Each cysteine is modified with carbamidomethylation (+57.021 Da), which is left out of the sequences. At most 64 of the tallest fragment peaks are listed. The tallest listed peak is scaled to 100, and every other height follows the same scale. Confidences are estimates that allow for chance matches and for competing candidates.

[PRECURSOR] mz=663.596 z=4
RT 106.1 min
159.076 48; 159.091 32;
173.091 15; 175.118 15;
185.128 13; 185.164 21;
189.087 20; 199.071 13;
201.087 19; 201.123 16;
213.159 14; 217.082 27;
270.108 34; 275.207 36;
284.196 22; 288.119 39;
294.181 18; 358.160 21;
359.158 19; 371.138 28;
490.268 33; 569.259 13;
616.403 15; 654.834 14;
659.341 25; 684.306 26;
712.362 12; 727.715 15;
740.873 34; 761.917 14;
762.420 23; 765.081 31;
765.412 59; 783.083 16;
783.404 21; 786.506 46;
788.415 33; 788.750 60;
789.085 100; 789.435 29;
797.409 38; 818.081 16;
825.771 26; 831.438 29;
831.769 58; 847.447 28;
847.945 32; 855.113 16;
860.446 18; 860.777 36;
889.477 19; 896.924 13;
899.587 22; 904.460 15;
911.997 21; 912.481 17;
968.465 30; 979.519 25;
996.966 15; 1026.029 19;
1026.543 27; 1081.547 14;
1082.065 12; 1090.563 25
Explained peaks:
m/z 275.207: y2+
m/z 616.403: y5+
m/z 786.506: y7+
m/z 899.587: y8+
m/z 761.917: y13++
m/z 847.945: y15++
m/z 911.997: y16++
m/z 1026.029: y18++
m/z 1090.563: y19++
m/z 765.081: y20+++
m/z 788.750: y21+++
m/z 831.769: y22+++
m/z 860.777: y23+++
m/z 159.076: b2+
m/z 288.119: b3+
m/z 359.158: b4+
m/z 1081.547: y19-H2O++
m/z 1082.065: y19-NH3++
m/z 270.108: b3-H2O+
m/z 659.341: parent-NH3++++
m/z 284.196: internal LGI
m/z 358.160: internal LED
m/z 762.420: y13++ isotope
m/z 765.412: y20+++ isotope
m/z 789.085: y21+++ isotope
Rank 1: ASEALEDLKGDN[+0.9840]HDQQLGIDIIKK 65% / ASEALEDLKGDNHDQ[+0.9840]QLGIDIIKK 10% / ASEALEDLKGDNHDQQ[+0.9840]LGIDIIKK 10%

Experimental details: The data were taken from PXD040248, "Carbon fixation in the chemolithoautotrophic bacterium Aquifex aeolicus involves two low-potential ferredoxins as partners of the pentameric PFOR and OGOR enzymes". Taxonomy: Aquifex aeolicus. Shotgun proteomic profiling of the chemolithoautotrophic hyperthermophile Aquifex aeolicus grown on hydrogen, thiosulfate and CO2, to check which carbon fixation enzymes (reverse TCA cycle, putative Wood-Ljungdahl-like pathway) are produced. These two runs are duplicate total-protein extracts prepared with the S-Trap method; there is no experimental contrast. Experimental condition: strain: VF5; material: cells; medium: SME mineral medium with thiosulfate under H2/CO2; time: late exponential phase; extract: total protein extract (5% SDS), S-Trap digestion. Protease used: trypsin. MS instrument: Q Exactive | fragmentation: HCD.